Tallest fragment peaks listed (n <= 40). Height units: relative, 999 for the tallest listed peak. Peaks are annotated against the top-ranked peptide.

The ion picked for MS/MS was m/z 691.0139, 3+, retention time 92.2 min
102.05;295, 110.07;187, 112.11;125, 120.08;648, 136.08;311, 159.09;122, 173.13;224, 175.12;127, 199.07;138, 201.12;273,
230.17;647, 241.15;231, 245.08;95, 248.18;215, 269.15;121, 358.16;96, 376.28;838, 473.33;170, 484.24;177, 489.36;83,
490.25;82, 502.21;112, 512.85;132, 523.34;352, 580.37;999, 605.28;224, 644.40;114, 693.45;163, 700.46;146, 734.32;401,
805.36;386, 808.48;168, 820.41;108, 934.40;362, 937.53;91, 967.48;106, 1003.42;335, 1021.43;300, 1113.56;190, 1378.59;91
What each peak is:
y3: 580.37
y1: 376.28
imm F: 120.08
tag ion: 230.17
b4: 734.32
b5: 805.36
b6: 934.40
y2: 523.34
b7-H2O: 1003.42
b7: 1021.43
imm E: 102.05
int(SL): 201.12
int(SL-CO): 173.13
b3: 605.28
y5: 808.48
y4: 693.45
int(LED): 358.16
int(ED): 245.08
y6: 937.53
b10: 1378.59
b2: 490.25
Interpretation: (+229.16)-MEDEAESLEDLGFK(+229.16)
How sure: confident, 99%
Next best: none found
Monoisotopic mass: 2070.0233 Da
Precursor error: -1.6 ppm
Matched intensity: 71%
Bond coverage: 12 of 13
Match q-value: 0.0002
Protein's organism: Bos taurus
Observed mass: 2070.020 Da

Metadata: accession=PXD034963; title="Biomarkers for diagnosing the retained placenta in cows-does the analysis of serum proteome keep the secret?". The sample was obtained from Bos taurus. Experimental condition: material: serum; time: 12-24 h after calving; mixed groups: retained placenta and physiologic puerperium samples plus pooled internal standard. Enzyme used for proteolysis: trypsin. The experiment used Q Exactive as its mass spectrometer.